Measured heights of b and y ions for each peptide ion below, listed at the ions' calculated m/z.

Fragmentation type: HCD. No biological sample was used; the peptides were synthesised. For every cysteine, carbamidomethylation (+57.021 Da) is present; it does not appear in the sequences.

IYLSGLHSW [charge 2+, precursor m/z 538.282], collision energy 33
(205.097) 30 = y1
(277.155) 679 = b2
(292.129) 70 = y2
(390.239) 30 = b3
(400.208) 10 = y7(2+)
(429.188) 470 = y3
(534.292) 20 = b5
(542.272) 40 = y4
(599.294) 170 = y5
(686.326) 629 = y6
(799.410) 999 = y7
(962.473) 420 = y8

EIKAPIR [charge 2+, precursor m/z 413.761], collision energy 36
(175.119) 529 = y1
(243.134) 10 = b2
(288.203) 40 = y2
(292.698) 60 = y5(2+)
(385.256) 919 = y3
(442.266) 20 = b4
(456.293) 999 = y4
(584.388) 719 = y5
(697.472) 20 = y6

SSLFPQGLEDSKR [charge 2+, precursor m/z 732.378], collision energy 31
(175.071) 30 = b2
(175.119) 40 = y1
(288.155) 250 = b3
(390.246) 50 = y3
(435.224) 50 = b4
(466.743) 20 = y8(2+)
(505.273) 30 = y4
(515.270) 629 = y9(2+)
(588.804) 190 = y10(2+)
(634.315) 40 = y5
(645.346) 20 = y11(2+)
(747.400) 30 = y6
(804.421) 150 = y7
(932.480) 60 = y8
(1029.532) 999 = y9
(1176.601) 70 = y10

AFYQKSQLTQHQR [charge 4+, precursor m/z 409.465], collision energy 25
(175.119) 20 = y1
(219.113) 100 = b2
(220.622) 20 = y3(2+)
(303.178) 40 = y2
(335.175) 40 = y5(2+)
(375.876) 20 = y9(3+)
(391.717) 70 = y6(2+)
(418.562) 50 = y10(3+)
(440.236) 120 = y3
(455.746) 10 = y7(2+)
(472.916) 999 = y11(3+)
(499.262) 190 = y8(2+)
(521.939) 200 = y12(3+)
(563.310) 450 = y9(2+)
(568.295) 100 = y4
(627.339) 130 = y10(2+)
(669.343) 90 = y5
(708.871) 30 = y11(2+)
(782.427) 30 = y6
(997.517) 30 = y8

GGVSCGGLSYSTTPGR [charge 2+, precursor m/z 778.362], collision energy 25
(175.119) 60 = y1
(214.119) 130 = b3
(232.140) 30 = y2
(301.151) 160 = b4
(329.193) 999 = y3
(430.241) 270 = y4
(461.181) 120 = b5
(518.203) 70 = b6
(531.289) 150 = y5
(575.224) 60 = b7
(618.321) 460 = y6
(628.290) 140 = y12(2+)
(671.806) 390 = y13(2+)
(688.308) 170 = b8
(721.341) 50 = y14(2+)
(749.851) 10 = y15(2+)
(775.340) 110 = b9
(781.384) 350 = y7
(868.416) 859 = y8
(938.404) 80 = b10
(981.500) 160 = y9
(1025.436) 30 = b11
(1038.521) 250 = y10
(1095.543) 639 = y11
(1126.483) 40 = b12
(1227.531) 130 = b13
(1255.574) 300 = y12
(1342.606) 170 = y13

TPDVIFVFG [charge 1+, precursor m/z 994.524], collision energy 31
(199.108) 50 = b2
(223.108) 60 = y2
(314.135) 480 = b3
(413.203) 999 = b4
(526.287) 559 = b5
(673.356) 360 = b6
(772.424) 120 = b7
(919.492) 30 = b8

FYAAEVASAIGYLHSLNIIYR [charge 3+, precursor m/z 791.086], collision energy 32
(175.119) 170 = y1
(311.139) 999 = b2
(338.182) 140 = y2
(382.176) 629 = b3
(451.266) 150 = y3
(453.213) 120 = b4
(508.288) 160 = y8(2+)
(564.350) 60 = y4
(564.830) 70 = y9(2+)
(646.362) 50 = y10(2+)
(674.872) 240 = y11(2+)
(678.393) 170 = y5
(681.324) 40 = b6
(731.414) 240 = y12(2+)
(752.361) 20 = b7
(766.933) 170 = y13(2+)
(790.891) 30 = b15(2+)
(791.477) 250 = y6
(810.449) 320 = y14(2+)
(845.967) 559 = y15(2+)
(878.509) 549 = y7
(895.502) 320 = y16(2+)
(960.023) 200 = y17(2+)
(995.541) 240 = y18(2+)
(1015.568) 729 = y8
(1031.060) 360 = y19(2+)
(1112.592) 60 = y20(2+)
(1128.652) 380 = y9
(1291.716) 160 = y10
(1348.737) 659 = y11
(1461.821) 190 = y12
(1532.858) 90 = y13
(1619.890) 120 = y14
(1690.927) 70 = y15

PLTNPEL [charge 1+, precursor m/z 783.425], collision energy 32
(211.144) 270 = b2
(261.145) 100 = y2
(312.192) 300 = b3
(358.197) 999 = y3
(426.235) 629 = b4
(472.240) 180 = y4
(652.330) 150 = b6

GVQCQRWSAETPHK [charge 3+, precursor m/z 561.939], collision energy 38
(147.113) 290 = y1
(157.097) 539 = b2
(191.116) 50 = y3(2+)
(284.172) 519 = y2
(285.156) 110 = b3
(341.680) 30 = y6(2+)
(381.224) 999 = y3
(445.186) 90 = b4
(482.272) 160 = y4
(537.251) 20 = b9(2+)
(573.245) 140 = b5
(611.315) 160 = y5
(620.315) 180 = y10(2+)
(682.352) 170 = y6
(700.330) 559 = y11(2+)
(700.822) 370 = b12(2+)
(729.346) 100 = b6
(764.360) 619 = y12(2+)
(769.384) 190 = y7
(955.463) 90 = y8

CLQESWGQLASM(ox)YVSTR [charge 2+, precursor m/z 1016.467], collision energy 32
(175.119) 220 = y1
(274.122) 669 = b2
(276.167) 170 = y2
(363.199) 999 = y3
(402.181) 899 = b3
(462.267) 240 = y4
(531.223) 350 = b4
(618.255) 190 = b5
(625.330) 320 = y5
(772.366) 200 = y6
(804.334) 50 = b6
(859.398) 739 = y7
(861.356) 100 = b7
(930.435) 789 = y8
(989.415) 90 = b8
(1043.519) 509 = y9
(1102.499) 80 = b9
(1171.578) 250 = y10
(1173.536) 80 = b10
(1228.599) 949 = y11
(1414.678) 350 = y12
(1501.710) 250 = y13
(1630.753) 70 = y14

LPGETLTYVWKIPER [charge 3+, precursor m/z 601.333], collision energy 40
(175.119) 380 = y1
(211.144) 80 = b2
(268.166) 20 = b3
(304.162) 30 = y2
(321.700) 30 = y5(2+)
(397.208) 20 = b4
(401.214) 999 = y3
(414.740) 70 = y6(2+)
(464.274) 30 = y7(2+)
(498.256) 120 = b5
(514.298) 669 = y4
(545.806) 40 = y8(2+)
(596.330) 60 = y9(2+)
(611.340) 10 = b6
(642.393) 639 = y5
(652.872) 30 = y10(2+)
(703.396) 40 = y11(2+)
(712.388) 20 = b7
(767.917) 20 = y12(2+)
(796.428) 70 = y13(2+)
(828.473) 799 = y6
(844.954) 10 = y14(2+)
(875.451) 20 = b8
(927.541) 290 = y7
(1090.604) 230 = y8
(1191.652) 250 = y9
(1304.736) 50 = y10
(1405.784) 30 = y11